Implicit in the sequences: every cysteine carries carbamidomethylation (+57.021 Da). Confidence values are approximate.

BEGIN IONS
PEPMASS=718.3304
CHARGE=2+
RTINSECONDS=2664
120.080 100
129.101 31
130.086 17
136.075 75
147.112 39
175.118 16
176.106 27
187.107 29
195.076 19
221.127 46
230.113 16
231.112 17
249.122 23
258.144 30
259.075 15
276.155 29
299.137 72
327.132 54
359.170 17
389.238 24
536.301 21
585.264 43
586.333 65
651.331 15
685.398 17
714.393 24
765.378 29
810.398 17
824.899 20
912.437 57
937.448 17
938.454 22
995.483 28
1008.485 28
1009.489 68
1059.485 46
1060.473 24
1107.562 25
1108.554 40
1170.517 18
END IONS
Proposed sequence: FTQM(+15.99)FNDFLEK
Est. probability: 0.99
Other candidates: none found
Mass error: -1.9 ppm | Share of listed intensity explained: 49% | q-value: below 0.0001 | Organism: Caenorhabditis elegans | Residues whose order the peaks leave open: F1-T2
Peak labels: 120.080: Imm-F, 912.437: y7, 1059.485: y8, 221.127: a2, 585.264: y9-H2O^2+, 147.112: y1, 129.101: y1-H2O, 258.144: y2-H2O, 765.378: y6, 276.155: y2, 995.483: y8-CH4SO, 389.238: y3, 249.122: b2, 536.301: y4, 1170.517: y9-NH3, 359.170: b3-H2O, 130.086: y1-NH3, 231.112: b2-H2O, 230.113: TQ internal, 651.331: y5

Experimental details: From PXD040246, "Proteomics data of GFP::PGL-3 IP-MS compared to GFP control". This sample is of Caenorhabditis elegans origin. Sample details: material: embryos; treatment: heat stress (26 °C); extract: GFP-Trap immunoprecipitation. Digested with trypsin. For these measurements the instrument was Orbitrap Exploris 480 and fragmentation was done by HCD.